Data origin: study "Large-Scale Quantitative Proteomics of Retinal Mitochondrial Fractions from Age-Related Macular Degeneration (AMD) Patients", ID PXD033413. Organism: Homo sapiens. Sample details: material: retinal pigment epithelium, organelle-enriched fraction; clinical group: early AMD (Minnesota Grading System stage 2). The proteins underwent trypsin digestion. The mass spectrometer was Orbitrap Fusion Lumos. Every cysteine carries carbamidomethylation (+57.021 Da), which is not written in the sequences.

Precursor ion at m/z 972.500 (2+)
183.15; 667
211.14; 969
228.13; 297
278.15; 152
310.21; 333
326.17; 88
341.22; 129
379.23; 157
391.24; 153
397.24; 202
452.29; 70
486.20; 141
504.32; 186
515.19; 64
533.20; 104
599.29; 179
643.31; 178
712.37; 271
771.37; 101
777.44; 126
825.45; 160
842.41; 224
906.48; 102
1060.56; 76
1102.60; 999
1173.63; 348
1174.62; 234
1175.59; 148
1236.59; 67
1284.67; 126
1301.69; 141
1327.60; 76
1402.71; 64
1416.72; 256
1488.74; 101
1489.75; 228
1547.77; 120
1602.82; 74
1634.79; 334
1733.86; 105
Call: PLVSMDQAPVECILLMK (prob. 0.99)
Mods: only the fixed ones
Monoisotopic mass: 1942.9930 Da
Bond coverage: 13 of 16
From protein: Retinal guanylyl cyclase 1 (GUCY2D, Q02846)
Fragment annotation: 278.15 (y2); 391.24 (y3); 504.32 (y4); 777.44 (y6); 906.48 (y7); 1102.60 (y9); 1173.63 (y10); 1301.69 (y11); 1416.72 (y12); 1547.77 (y13); 1634.79 (y14); 1733.86 (y15); 211.14 (b2); 310.21 (b3); 397.24 (b4); 643.31 (b6); 771.37 (b7); 842.41 (b8); 1327.60 (b12); 1284.67 (y11-NH3); 379.23 (b4-H2O); 183.15 (a2); 326.17 (PVE internal); 486.20 (PVEC internal); 599.29 (PVECI internal); 712.37 (PVECIL internal)